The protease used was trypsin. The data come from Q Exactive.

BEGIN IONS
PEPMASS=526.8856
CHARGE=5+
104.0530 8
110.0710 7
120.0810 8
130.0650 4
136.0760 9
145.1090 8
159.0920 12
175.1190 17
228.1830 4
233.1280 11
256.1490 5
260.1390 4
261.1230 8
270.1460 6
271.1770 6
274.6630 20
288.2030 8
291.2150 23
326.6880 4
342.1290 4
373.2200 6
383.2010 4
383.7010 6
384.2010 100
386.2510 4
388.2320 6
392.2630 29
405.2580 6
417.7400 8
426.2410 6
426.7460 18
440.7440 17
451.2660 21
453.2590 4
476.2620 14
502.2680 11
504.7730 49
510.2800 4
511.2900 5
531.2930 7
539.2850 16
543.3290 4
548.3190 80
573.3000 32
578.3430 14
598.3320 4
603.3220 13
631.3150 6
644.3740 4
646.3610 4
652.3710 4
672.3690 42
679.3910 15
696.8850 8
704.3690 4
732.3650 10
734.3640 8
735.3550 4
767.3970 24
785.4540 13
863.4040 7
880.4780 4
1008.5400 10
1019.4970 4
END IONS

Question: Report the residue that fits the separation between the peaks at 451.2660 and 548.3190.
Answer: The residue matching the gap of 97.0530 is proline (P), residue mass 97.0528.

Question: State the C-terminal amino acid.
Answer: It is arginine (R).

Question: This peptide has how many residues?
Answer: The peptide is 20 residues long.

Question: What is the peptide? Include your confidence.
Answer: (+144.10)-WAHLDIAGVMTNK(+144.10)DEIPYLR - firm, 99%

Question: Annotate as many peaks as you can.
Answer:
104.05 → imm(M)
110.07 → imm(H)
136.08 → imm(Y)
145.11 → cleaved tag
159.09 → imm(W)
175.12 → y_1
233.13 → internal-PY-28
261.12 → internal-PY
270.15 → b_3^2
271.18 → y_2-17
274.66 → y_4^2
288.20 → y_2
326.69 → b_4^2
384.20 → b_5^2
388.23 → internal-K(+144.10)D
440.74 → b_6^2
451.27 → y_3
476.26 → b_7^2
504.77 → b_8^2
511.29 → a_3
531.29 → y_4-17
539.29 → b_3
548.32 → y_4
603.32 → internal-TNK(+144.10)D
631.32 → internal-NK(+144.10)DE
644.37 → y_5-17
646.36 → y_9^2
652.37 → b_4
696.89 → y_10^2
767.40 → b_5
880.48 → b_6
1008.54 → b_8

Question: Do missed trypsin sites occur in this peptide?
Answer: 1, located after K13.